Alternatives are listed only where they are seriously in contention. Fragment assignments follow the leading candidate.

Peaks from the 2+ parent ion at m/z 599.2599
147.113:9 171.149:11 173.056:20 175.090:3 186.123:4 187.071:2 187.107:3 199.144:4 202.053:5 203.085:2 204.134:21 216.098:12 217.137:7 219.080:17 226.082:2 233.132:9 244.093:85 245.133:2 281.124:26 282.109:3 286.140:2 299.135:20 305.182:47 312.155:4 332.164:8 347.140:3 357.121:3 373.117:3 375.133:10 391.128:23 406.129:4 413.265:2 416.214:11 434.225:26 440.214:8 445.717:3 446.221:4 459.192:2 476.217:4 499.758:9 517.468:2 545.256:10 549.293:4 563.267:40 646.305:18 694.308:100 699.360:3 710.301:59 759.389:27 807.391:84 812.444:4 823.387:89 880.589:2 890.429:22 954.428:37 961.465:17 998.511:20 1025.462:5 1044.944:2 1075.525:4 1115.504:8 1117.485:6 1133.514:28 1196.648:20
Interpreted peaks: 147.113 [y1 +K], 204.134 [y2 +G], 305.182 [y3 +T], 434.225 [y4 +E], 563.267 [y5 +E], 694.308 [y6 +M], 807.391 [y7 +I], 954.428 [y8 +M(ox)], 1025.462 [y9 +A], 173.056 [b2 +GD], 244.093 [b3 +A], 391.128 [b4 +M(ox)], 186.123 [y2-H2O], 187.107 [y2-NH3], 416.214 [y4-H2O], 545.256 [y5-H2O], 890.429 [y8-CH4SO], 961.465 [y9-CH4SO], 226.082 [b3-H2O], 373.117 [b4-H2O], 440.214 [b5-CH4SO], 216.098 [a3], 187.071 [internal DA], 217.137 [internal IM-CO], 219.080 [internal AM(ox)], 245.133 [internal IM], 332.164 [internal AM(ox)I]
Possible sequences:
#1 GDAM(ox)IMEETGK (0.55)
#2 GDAMIM(ox)EETGK (0.40)
Too few site-determining ions to place the modification firmly.
Protein: Proliferation-associated protein 2G4 (Pa2g4, P50580)
Position in protein: 52-62

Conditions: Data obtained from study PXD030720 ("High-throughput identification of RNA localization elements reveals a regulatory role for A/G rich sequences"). Sample species: Mus musculus. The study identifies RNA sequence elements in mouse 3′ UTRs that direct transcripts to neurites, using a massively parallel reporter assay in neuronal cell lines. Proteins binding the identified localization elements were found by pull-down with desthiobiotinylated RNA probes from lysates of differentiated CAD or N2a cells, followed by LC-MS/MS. The sample: material: RNA pull-down eluate from differentiated neuronal cell lysate; extract: desthiobiotinylated RNA affinity purification. The proteins were cleaved with trypsin. Spectrometer: Q Exactive HF. Processing: isotope clusters collapsed and converted to charge 1; other peaks left as measured.